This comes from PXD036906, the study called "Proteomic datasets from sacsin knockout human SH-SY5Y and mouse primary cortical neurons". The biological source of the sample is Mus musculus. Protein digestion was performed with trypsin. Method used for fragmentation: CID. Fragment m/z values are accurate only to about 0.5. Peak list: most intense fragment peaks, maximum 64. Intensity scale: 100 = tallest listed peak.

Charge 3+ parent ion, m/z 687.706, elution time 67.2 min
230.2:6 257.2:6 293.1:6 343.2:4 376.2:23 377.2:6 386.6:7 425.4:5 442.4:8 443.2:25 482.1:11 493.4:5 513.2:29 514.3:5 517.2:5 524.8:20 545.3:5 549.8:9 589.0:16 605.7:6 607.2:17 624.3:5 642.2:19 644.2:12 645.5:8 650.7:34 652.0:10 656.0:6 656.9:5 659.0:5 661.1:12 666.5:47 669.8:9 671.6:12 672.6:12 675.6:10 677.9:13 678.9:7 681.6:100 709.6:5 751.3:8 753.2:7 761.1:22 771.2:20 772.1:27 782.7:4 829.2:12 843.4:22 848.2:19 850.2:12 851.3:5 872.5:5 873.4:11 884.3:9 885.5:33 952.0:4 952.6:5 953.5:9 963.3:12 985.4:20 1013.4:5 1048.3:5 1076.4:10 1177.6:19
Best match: (tmt)-SPMVQIYELEEHK(tmt) (almost certain)
Mods: a TMT 6/10/11-plex tag on the N-terminus and a TMT 6/10/11-plex tag on K13
Elemental formula: C87[13C]8H151N19[15N]2O27S
Theoretical neutral mass: 2060.1018 Da
Matched intensity: 51%
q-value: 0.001
Protein's organism: Mus musculus
Neutral mass: 2060.096 Da
Residues whose order the peaks leave open: P2-M3
Explained peaks: y2++ = 257.2, y1 = 376.2, y1 isotope = 377.2, b6++ = 443.2, y2 = 513.2, y2 isotope = 514.3, a3 = 517.2, b7++ = 524.8, b3 = 545.3, y7++ = 589.0, y3-H2O = 624.3, y3 = 642.2, b4 = 644.2, y8++ = 645.5, parent-H2O+++ = 681.6, y9++ = 709.6, y4 = 771.2, b5 = 772.1, b12++ = 843.4, y12++ = 873.4, y5 = 884.3, b6 = 885.5, y6 = 1013.4, b7 = 1048.3, b8 = 1177.6